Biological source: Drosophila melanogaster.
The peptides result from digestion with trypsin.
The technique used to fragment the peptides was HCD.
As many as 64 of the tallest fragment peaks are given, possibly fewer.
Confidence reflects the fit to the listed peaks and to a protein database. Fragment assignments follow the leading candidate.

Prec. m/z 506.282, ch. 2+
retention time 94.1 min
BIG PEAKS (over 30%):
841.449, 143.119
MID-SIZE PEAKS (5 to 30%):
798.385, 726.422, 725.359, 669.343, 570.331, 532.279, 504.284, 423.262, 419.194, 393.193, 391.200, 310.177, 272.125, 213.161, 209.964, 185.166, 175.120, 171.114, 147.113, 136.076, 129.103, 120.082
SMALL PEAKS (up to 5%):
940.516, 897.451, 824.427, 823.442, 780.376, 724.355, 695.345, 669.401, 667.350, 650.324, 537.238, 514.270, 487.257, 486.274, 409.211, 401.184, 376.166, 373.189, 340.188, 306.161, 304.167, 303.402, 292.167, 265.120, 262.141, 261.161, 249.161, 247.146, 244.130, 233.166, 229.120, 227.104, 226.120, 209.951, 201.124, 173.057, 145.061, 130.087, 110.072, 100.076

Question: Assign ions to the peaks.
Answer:
y1: 147.113
y2: 310.177
y3: 423.262
y4: 570.331
y5: 669.401
y6: 726.422
y7: 841.449
y8: 940.516
b2: 171.114
y1-H2O: 129.103
y1-NH3: 130.087
y2-H2O: 292.167
y7-NH3: 824.427
a2: 143.119
int N[Deamidated]G-CO: 145.061
int N[Deamidated]G: 173.057
int FL-CO: 233.166
int VF: 247.146
int FL: 261.161
int VN[Deamidated]G: 272.125
int GVF: 304.167
int N[Deamidated]GVF: 419.194
imm. F: 120.082
imm. Y: 136.076

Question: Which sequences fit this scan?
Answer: {"AVN[Deamidated]GVFLYK": "99%"}

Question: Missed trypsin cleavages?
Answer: The peptide contains none.

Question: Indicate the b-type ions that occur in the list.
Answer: b2.

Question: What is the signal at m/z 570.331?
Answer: The peak at m/z 570.331 comes from y4, that is, the last 4 residues (FLYK), charge 1+.